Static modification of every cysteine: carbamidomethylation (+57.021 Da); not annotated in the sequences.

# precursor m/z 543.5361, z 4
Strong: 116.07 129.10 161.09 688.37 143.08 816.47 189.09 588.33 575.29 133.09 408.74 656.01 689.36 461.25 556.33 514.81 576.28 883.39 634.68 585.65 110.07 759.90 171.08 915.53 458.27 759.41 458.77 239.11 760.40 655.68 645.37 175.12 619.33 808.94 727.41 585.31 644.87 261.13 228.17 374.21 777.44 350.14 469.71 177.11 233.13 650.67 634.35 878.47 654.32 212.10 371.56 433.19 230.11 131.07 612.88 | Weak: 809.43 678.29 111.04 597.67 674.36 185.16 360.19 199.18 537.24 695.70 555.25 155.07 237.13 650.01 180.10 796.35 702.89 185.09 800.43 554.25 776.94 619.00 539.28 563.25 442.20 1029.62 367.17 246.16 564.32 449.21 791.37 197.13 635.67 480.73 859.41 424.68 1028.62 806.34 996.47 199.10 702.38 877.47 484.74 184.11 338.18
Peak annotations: 110.07 H immonium, 161.09 a2, 171.08 b2-H2O, 175.12 y1, 189.09 b2, 212.10 internal TQ-H2O, 228.17 internal VK, 230.11 internal TQ, 233.13 internal LM[Oxidation]-CO, 237.13 internal HV, 239.11 internal TH, 246.16 y2, 261.13 internal LM[Oxidation], 338.18 internal THV, 360.19 internal M[Oxidation]LV, 367.17 internal QTH, 374.21 y3, 408.74 y7 2+, 433.19 b8-H2O 2+, 458.27 y8 2+, 461.25 y4, 514.81 y9 2+, 537.24 b5-H2O, 539.28 parent-NH3 4+, 555.25 b5, 556.33 y10-CH4SO 2+, 563.25 b10-H2O 2+, 575.29 y5, 585.31 y15 3+, 585.65 y15 3+ isotope, 588.33 y10 2+, 612.88 y11-CH4SO 2+, 619.00 y16 3+, 644.87 y11 2+, 645.37 y11 2+ isotope, 654.32 b6, 688.37 y6, 702.38 y12 2+, 727.41 y13-CH4SO 2+, 759.41 y13 2+, 759.90 y13 2+ isotope, 776.94 y14-CH4SO 2+, 777.44 y14-CH4SO 2+ isotope, 800.43 y14-NH3 2+, 808.94 y14 2+, 816.47 y7, 877.47 y15 2+, 883.39 b8, 915.53 y8, 996.47 b9, 1028.62 y9, 1029.62 y9 isotope
Possible sequences:
1) STQTHVNDLM[Oxidation]LVKLNSQAR [very high, 99%]
Modified residues: oxidation on M10 | Chemical formula: C90H155N29O31S | Mass error: -0.5 ppm | From protein: Kallikrein-7 (KLK7, P49862) | Observed mass: 2170.115 Da | Order not fixed by the main ion series: S1-T2

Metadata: Source species: Homo sapiens. Development of a multiplex selected reaction monitoring assay for 15 human tissue kallikreins using synthetic heavy-labeled peptides. Performance was tested on several mass spectrometers and on seminal plasma, sweat and cervico-vaginal fluid. Synthetic kallikrein peptides and digested biological samples (seminal plasma, sweat) analysed on Q Exactive Plus; KLK4 immunoenrichment of seminal plasma. Fragmented using HCD.